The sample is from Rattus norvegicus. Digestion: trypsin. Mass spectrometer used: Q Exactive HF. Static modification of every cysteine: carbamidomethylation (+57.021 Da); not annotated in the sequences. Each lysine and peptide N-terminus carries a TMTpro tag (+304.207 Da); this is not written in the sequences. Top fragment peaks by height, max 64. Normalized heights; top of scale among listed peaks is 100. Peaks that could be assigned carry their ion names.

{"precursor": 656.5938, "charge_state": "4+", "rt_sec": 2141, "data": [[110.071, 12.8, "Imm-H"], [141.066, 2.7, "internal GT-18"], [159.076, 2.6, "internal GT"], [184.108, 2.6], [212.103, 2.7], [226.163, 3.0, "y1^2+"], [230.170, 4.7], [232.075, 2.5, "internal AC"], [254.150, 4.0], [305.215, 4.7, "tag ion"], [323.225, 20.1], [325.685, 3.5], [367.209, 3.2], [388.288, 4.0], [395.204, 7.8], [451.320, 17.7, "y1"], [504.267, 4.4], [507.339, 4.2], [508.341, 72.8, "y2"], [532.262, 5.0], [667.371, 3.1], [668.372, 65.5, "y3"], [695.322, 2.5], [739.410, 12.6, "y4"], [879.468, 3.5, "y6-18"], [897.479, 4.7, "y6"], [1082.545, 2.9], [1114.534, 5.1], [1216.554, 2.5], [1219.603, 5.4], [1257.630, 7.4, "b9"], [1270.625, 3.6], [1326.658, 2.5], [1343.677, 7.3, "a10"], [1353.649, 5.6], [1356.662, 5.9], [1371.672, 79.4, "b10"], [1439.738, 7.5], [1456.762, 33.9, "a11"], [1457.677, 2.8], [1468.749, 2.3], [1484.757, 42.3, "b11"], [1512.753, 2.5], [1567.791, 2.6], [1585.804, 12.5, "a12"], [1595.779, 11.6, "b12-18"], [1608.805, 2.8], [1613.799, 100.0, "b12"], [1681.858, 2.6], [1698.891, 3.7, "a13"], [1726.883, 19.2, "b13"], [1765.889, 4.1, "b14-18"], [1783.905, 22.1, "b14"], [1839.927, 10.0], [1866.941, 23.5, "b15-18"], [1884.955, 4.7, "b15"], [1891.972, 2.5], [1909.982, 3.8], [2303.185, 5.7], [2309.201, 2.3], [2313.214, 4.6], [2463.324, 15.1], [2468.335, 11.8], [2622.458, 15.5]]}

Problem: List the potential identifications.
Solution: TGVHHYSGNNIELGTACGK, firm

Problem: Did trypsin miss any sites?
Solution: Missed cleavages: none.

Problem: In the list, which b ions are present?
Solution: b9, b10, b11, b12, b13, b14 and b15.

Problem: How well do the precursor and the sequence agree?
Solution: Theoretical m/z = 656.5940, thus error = -0.3 ppm.

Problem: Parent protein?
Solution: Large ribosomal subunit protein eL30 (Rpl30, P62890), residues 69 to 87 (other genes whose proteins hold it: 1).